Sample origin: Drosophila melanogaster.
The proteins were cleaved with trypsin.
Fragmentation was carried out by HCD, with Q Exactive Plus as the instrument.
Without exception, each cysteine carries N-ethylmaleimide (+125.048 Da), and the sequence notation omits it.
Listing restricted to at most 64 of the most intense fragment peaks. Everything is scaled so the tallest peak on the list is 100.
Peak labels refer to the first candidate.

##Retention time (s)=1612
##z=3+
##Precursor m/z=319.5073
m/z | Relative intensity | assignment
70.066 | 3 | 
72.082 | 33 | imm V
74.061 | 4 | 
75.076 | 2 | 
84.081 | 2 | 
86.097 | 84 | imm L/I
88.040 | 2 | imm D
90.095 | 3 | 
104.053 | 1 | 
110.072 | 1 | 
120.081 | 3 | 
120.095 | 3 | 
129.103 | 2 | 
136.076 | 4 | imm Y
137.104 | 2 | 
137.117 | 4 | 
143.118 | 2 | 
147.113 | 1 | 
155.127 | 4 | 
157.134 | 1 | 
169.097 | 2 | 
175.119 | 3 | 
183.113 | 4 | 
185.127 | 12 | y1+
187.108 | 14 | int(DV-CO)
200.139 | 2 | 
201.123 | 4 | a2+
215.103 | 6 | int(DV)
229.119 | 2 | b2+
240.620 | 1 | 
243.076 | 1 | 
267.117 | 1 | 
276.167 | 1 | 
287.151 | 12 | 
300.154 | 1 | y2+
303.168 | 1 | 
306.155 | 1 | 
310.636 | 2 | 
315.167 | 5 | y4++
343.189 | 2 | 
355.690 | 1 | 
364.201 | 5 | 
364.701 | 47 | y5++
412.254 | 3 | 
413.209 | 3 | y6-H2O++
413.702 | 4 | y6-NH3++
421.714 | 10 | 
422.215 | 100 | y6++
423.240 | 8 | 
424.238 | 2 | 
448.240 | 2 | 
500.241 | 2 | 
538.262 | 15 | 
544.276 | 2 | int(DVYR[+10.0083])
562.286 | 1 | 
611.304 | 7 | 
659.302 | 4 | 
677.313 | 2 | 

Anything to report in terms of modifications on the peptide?
Yes. Modification(s): a heavy SILAC label on R5 and a heavy SILAC label on R7.

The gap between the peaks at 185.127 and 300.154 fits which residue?
It works out to 115.027, which fits aspartate (D) (residue mass 115.027).

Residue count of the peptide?
Peptide length = 7 residues.

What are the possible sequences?
LDVYR[+10.0083]DR[+10.0083] 95%

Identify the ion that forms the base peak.
It is y6++ at m/z 422.215: the last 6 residues (DVYRDR), charge 2+.

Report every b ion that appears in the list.
b2.

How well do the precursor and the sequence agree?
The m/z calculates to 319.5069, so the error is +1.1 ppm.

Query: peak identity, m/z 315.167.
The identity of the m/z 315.167 peak is y4++: the last 4 residues (YRDR), charge 2+.